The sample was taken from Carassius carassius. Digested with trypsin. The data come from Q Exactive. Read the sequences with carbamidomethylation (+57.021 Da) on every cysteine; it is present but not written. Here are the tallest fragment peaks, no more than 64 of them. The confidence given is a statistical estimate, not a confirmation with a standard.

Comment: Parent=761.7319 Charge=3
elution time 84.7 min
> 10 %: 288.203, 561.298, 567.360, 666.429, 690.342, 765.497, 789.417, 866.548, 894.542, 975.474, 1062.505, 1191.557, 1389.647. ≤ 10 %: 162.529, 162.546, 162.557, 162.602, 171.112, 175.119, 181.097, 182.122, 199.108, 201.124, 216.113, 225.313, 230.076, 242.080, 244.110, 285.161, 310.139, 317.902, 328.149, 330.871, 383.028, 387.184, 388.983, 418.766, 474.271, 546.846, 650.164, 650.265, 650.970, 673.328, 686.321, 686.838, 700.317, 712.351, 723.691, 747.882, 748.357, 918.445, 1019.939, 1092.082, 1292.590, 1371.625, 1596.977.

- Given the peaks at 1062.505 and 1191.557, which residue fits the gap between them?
  The gap comes to 129.052. The residue that fits is glutamate (E), residue mass 129.043.

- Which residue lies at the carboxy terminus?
  Residue: arginine (R).

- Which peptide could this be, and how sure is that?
  RLPSIVVEPTESGEVESGELR
Match confidence: 99%

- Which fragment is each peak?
  171.11: int PT-CO, 175.12: y1, 181.10: int PT-H2O, 199.11: int PT, 201.12: int SI, 288.20: y2, 310.14: int EPT-H2O, 328.15: int EPT, 387.18: int SGEL, 474.27: y4, 561.30: y5, 567.36: b5, 666.43: b6, 686.32: y13-H2O^2, 690.34: y6, 765.50: b7, 789.42: y7, 866.55: a8, 894.54: b8, 918.45: y8, 975.47: y9, 1062.51: y10, 1191.56: y11, 1292.59: y12, 1371.63: y13-H2O, 1389.65: y13

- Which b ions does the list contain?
  b5, b6, b7 and b8.

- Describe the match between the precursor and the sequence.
  m/z calculated: 761.7324. Resulting error: -0.7 ppm.

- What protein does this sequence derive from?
  Protein LBH-like (LOC113037777, A0A6P6ITA0, Carassius auratus), residues 44 to 64 (shared; other genes: 2).